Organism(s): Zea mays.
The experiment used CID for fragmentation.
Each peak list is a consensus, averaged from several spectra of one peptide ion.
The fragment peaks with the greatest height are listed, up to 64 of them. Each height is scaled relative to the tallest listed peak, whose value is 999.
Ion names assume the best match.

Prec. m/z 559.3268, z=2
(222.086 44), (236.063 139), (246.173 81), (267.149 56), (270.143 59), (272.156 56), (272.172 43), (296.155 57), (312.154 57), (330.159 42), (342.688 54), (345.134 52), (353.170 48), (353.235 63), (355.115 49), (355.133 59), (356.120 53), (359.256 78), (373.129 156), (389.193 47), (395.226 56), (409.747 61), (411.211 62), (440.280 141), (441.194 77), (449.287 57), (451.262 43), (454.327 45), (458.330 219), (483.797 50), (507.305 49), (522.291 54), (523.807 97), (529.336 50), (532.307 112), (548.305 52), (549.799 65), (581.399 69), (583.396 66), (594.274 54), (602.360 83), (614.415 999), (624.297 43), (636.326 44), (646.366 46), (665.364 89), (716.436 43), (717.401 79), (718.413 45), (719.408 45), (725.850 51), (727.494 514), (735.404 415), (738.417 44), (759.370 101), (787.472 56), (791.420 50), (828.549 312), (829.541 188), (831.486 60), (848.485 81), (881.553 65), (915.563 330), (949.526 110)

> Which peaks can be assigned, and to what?
246.17 = y2; 359.26 = y3; 458.33 = y4; 614.42 = y6; 727.49 = y7; 828.55 = y8; 915.56 = y9; 759.37 = b8; 449.29 = y9-H2O 2+; 373.13 = b4-H2O; 272.16 = int TLG; 389.19 = int SSTL; 829.54 = y8 13C

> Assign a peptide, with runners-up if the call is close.
DSSTLGVVIVK [99%]

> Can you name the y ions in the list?
y2, y3, y4, y6, y7, y8 and y9.